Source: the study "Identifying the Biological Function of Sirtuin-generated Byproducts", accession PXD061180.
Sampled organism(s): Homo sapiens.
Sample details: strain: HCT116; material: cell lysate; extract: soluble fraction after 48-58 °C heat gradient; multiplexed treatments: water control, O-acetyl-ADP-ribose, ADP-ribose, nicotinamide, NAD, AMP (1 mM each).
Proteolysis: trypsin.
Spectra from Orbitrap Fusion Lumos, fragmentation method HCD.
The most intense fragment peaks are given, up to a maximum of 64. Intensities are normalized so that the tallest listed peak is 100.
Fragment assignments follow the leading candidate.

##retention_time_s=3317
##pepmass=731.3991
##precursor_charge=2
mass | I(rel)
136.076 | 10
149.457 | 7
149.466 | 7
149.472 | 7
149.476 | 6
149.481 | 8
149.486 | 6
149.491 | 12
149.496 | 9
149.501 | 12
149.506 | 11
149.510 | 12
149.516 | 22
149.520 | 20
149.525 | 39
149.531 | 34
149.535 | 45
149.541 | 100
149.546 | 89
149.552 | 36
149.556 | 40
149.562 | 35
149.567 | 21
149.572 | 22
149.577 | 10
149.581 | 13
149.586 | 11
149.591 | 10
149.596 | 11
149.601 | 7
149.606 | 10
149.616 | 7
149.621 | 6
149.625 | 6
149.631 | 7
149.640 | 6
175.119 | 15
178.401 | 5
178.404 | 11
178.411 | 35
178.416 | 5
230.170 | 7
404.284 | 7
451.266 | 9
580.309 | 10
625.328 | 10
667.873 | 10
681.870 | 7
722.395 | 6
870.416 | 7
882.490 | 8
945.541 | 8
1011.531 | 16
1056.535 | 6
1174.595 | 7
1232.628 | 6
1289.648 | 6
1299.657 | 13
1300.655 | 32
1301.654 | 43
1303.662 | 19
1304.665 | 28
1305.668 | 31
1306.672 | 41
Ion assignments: 175.12: y1 +R | 451.27: y3 +YI | 580.31: y4 +E | 1056.54: y8 | 882.49: b5 | 1011.53: b6 +E | 1174.60: b7 +Y | 722.40: precursor-H2O²⁺ | 136.08: imm(Y)
Suggested sequence: [+304.2071]-TISFEEYIR
Estimated confidence: 75%
Neutral mass: 1460.784 Da